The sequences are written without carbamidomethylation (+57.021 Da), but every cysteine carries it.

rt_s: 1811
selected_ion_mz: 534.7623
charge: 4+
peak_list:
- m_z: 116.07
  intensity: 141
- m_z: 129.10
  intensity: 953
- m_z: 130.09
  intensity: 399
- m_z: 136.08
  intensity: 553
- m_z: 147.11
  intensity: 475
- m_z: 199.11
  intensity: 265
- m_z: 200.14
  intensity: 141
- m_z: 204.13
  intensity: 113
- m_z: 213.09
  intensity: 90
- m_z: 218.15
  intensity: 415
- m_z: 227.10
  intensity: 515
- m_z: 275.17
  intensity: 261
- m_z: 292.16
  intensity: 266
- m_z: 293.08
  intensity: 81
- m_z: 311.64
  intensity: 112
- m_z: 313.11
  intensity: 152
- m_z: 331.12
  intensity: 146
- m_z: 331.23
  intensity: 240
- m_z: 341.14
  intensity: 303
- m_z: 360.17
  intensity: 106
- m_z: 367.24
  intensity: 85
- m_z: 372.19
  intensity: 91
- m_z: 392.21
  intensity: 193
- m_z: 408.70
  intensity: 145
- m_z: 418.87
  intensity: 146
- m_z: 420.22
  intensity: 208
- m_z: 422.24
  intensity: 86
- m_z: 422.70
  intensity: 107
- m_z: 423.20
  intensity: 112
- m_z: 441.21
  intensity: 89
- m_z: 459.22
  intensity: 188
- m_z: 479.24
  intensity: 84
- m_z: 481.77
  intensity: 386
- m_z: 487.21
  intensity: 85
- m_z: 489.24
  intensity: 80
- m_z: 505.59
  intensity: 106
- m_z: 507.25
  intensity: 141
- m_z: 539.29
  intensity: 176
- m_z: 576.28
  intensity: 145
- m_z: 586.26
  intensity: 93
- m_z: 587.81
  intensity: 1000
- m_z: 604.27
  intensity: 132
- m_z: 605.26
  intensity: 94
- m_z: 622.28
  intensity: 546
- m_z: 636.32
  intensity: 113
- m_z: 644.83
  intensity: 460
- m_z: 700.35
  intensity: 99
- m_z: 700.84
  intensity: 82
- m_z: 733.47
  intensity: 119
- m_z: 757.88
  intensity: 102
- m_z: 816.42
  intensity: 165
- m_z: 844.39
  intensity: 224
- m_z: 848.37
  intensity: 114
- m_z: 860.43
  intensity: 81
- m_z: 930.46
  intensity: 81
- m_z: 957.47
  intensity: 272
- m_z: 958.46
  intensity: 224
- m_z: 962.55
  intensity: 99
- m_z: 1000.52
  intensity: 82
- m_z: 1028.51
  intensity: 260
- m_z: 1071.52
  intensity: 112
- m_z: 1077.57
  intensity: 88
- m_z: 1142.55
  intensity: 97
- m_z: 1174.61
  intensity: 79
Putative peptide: YKQSDPENPDNDRFVLAK
Conf.: high
Other candidates: none
PTMs: none | Elemental formula: C93H142N26O32 | Precursor error: -3.9 ppm | Explained intensity: 74% | Bonds covered: 13 of 17 | From protein: Transketolase-like protein 1 (TKTL1, P51854) | Location: 67-84 | Measured neutral mass: 2135.020 Da
Explained peaks: 129.10 = y1-18; 130.09 = y1-17; 136.08 = imm(Y); 147.11 = y1; 199.11 = PE-28 internal; 200.14 = y2-18; 213.09 = DP internal; 218.15 = y2; 227.10 = PE internal; 292.16 = b2; 311.64 = b5^2; 313.11 = QSD-18 internal; 331.12 = QSD internal; 331.23 = y3; 341.14 = PEN internal; 360.17 = b6^2; 367.24 = y6^2; 392.21 = y10^3; 420.22 = b3; 459.22 = KQSD internal; 481.77 = y8^2; 489.24 = b4-18; 505.59 = y13^3; 507.25 = b4; 539.29 = y9^2; 587.81 = y10^2; 604.27 = b5-18; 605.26 = b5-17; 622.28 = b5; 636.32 = y11-17^2; 644.83 = y11^2; 700.35 = y12-18^2; 700.84 = y12-17^2; 733.47 = y6; 757.88 = y13^2; 962.55 = y8; 1077.57 = y9; 1174.61 = y10

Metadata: The sample analysed here came from Homo sapiens. The proteins had been digested by trypsin. Fragmentation method: HCD.